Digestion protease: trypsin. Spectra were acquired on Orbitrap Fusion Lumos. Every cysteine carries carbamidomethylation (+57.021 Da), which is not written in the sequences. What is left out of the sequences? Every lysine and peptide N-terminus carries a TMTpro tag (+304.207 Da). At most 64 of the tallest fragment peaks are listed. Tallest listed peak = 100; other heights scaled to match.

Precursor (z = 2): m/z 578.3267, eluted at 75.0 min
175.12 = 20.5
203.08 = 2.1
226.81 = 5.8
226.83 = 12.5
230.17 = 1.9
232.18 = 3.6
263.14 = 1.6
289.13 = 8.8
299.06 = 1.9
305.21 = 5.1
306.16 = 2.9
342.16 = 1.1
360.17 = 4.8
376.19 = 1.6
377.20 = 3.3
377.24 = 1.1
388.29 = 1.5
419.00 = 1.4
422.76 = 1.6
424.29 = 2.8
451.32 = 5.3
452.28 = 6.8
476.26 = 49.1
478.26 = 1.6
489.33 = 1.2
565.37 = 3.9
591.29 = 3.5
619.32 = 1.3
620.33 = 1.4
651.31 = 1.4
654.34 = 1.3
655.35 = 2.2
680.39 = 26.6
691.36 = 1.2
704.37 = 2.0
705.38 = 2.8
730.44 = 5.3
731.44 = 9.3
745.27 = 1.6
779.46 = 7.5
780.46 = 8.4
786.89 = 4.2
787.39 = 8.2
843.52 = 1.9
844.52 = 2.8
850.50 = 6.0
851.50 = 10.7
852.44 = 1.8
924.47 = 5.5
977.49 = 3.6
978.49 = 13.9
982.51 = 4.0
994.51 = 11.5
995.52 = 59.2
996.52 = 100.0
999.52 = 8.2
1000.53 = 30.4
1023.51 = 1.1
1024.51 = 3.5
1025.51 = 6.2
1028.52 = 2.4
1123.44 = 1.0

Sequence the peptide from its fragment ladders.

The precursor has m/z 578.3267 and charge 2+, which gives a neutral mass of 1154.639 Da.

Series: y; read from: C-terminus; start: water plus a proton (19.018):
y1 175.12: +156.10 = R
y2 306.16: +131.04 = M
y3 377.20: +71.04 = A
y4 476.26: +99.06 = V
y5 591.29: +115.03 = D
y6 704.37: +113.08 = L/I
From the final y ion to the full peptide (MH+): 451.28 = F with the terminal +304.21

b ladder, read from the N-terminal end, beginning with a proton (1.007):
b1 452.28: +451.27 = F with the terminal +304.21
b2 565.37: +113.09 = L/I
b3 680.39: +115.02 = D
b4 779.46: +99.07 = V
b5 850.50: +71.04 = A
Spacing between the final b ion and MH+ minus water: 287.14 = possibly M + R, or T + W

The match is the peptide FLDVAMR. Its calculated mass is 1154.644 Da. These steps cannot tell L from I.

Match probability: 99%
Annotation: y(1) (175.12), y(2) (306.16), y(3) (377.20), y(4) (476.26), y(5) (591.29), y(6) (704.37), b(1) (452.28), b(2) (565.37), b(3) (680.39), b(4) (779.46), b(5) (850.50), y(2)-NH3 (289.13), y(3)-NH3 (360.17), a(1) (424.29), whole tag (305.21)